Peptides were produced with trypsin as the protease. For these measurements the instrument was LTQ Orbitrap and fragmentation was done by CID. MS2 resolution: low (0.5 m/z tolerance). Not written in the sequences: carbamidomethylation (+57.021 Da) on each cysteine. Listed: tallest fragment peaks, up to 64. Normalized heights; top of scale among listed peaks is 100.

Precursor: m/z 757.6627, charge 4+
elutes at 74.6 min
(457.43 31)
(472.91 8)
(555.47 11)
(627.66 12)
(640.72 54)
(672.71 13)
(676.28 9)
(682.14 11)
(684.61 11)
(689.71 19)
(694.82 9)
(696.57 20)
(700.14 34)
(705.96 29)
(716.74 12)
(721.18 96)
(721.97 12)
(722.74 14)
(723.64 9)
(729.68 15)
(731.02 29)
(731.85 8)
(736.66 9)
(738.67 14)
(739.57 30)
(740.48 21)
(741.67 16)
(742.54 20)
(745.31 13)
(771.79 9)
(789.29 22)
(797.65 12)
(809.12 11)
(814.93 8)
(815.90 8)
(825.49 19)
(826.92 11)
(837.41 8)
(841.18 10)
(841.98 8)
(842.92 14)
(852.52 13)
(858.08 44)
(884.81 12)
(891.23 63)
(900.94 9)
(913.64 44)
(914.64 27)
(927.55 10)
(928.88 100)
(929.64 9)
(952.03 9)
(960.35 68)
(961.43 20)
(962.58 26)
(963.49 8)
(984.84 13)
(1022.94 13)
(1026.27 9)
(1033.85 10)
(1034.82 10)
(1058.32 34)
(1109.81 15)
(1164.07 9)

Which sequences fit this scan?
1. FPLVEQTFFPNHKPM(+15.99)LTAPNFPVVIK (99%)

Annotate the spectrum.
457.43	b4
555.47	y5
640.72	y17 3+
696.57	b6-H2O
729.68	b12 2+
858.08	y22 3+
891.23	y23 3+
913.64	y8
914.64	y8 isotope
928.88	y24 3+
960.35	y17 2+
962.58	b8
963.49	b8 isotope
984.84	y9
1022.94	b17 2+
1033.85	y18 2+
1058.32	b18 2+
1109.81	b9